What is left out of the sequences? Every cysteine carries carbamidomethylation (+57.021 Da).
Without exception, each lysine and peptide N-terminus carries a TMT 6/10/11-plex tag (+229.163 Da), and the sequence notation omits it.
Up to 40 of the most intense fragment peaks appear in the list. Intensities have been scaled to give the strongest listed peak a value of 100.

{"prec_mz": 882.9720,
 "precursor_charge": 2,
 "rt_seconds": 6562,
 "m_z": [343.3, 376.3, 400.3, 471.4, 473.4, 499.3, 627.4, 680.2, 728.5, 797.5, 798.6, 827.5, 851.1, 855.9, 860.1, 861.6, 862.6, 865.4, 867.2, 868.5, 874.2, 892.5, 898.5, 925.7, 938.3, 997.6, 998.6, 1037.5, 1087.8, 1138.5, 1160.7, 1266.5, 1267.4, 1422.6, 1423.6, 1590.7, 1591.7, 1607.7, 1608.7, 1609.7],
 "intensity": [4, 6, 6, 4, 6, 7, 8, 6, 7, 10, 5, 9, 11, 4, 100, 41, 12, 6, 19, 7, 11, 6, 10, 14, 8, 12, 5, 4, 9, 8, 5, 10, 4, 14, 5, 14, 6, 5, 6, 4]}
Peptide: LGVQTVAVYS(fo)EADR - probable
Modifications: formylation on S10
Elemental formula: C74[13C]4H126N19[15N]O26
Calculated monoisotopic mass: 1763.9257 Da
Precursor mass error: +2.1 ppm
Backbone bonds with an ion: 10 of 13
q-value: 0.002
Source protein: Methylcrotonoyl-CoA carboxylase subunit alpha, mitochondrial (MCCC1, Q96RQ3)
Peak assignments:
m/z 867.2: y7
m/z 938.3: y8
m/z 1037.5: y9
m/z 1138.5: y10
m/z 1266.5: y11
m/z 1422.6: y13
m/z 343.3: b1
m/z 400.3: b2
m/z 499.3: b3
m/z 627.4: b4
m/z 728.5: b5
m/z 827.5: b6
m/z 898.5: b7
m/z 997.6: b8
m/z 1160.7: b9
m/z 1590.7: b13
m/z 471.4: a3
m/z 874.2: p-H2O^2+
m/z 998.6: b8 iso1
m/z 1267.4: y11 iso1
m/z 1423.6: y13 iso1
m/z 1591.7: b13 iso1

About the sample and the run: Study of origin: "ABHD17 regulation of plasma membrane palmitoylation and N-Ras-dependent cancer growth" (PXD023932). Sample from Homo sapiens. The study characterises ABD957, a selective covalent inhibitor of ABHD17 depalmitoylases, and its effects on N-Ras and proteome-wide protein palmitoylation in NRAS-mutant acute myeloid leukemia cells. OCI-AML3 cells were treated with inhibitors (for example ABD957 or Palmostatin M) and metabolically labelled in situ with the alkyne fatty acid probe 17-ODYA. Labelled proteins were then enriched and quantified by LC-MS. Sample conditions: strain: OCI-AML3; material: cells. Protease used: trypsin. Fragment ions were generated by CID. Fragment tolerance: 0.5 m/z.